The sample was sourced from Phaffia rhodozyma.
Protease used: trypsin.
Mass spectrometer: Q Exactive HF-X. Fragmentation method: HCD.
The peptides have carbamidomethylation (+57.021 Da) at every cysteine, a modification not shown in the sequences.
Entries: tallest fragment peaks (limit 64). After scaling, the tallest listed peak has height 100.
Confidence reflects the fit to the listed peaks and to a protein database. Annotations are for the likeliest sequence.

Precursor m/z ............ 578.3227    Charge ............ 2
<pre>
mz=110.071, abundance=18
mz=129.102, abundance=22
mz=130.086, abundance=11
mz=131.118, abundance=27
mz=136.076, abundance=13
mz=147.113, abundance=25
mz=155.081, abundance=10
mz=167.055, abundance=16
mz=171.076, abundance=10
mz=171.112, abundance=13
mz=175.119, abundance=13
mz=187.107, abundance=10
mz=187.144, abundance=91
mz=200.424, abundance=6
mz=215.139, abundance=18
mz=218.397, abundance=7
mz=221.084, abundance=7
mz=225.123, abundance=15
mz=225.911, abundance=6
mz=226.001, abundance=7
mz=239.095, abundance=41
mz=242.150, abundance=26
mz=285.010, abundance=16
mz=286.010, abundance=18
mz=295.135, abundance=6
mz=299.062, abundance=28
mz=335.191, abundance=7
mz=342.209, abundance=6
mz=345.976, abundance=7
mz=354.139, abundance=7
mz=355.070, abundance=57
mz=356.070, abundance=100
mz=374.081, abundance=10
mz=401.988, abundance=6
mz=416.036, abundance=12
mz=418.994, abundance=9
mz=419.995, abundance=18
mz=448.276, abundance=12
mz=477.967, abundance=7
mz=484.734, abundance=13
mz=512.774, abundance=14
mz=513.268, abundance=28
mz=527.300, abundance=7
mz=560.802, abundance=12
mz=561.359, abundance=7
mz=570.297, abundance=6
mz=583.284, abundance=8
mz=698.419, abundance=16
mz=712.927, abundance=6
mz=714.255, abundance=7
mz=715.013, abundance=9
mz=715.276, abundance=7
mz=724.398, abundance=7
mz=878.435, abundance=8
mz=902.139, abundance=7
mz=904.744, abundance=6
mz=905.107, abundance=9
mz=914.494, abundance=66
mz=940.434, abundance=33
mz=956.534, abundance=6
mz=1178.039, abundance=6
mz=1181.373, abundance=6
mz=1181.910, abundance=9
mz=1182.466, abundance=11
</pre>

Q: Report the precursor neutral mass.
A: 1154.631 Da, calculated as (m/z − 1.00728) × 2.

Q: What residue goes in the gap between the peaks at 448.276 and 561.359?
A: The observed gap, 113.083, agrees with the residue mass of leucine or isoleucine (L/I), 113.084.

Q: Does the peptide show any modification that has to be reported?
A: No modification to report.

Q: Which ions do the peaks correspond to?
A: {"147.113": "y1 +K", "448.276": "y4 +STL", "561.359": "y5 +L", "698.419": "y6 +H", "914.494": "y8 +SE", "242.150": "b2 +LQ", "129.102": "y1-H2O", "130.086": "y1-NH3", "512.774": "y9-H2O^2", "513.268": "y9-NH3^2", "225.123": "b2-NH3", "878.435": "b8-H2O", "354.139": "internal SEH", "110.071": "H immonium"}

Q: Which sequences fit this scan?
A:
1. LQSEHLSTLK - secure

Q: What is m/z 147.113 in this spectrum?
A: m/z 147.113, ion y1, the last residue (K), charge 1+.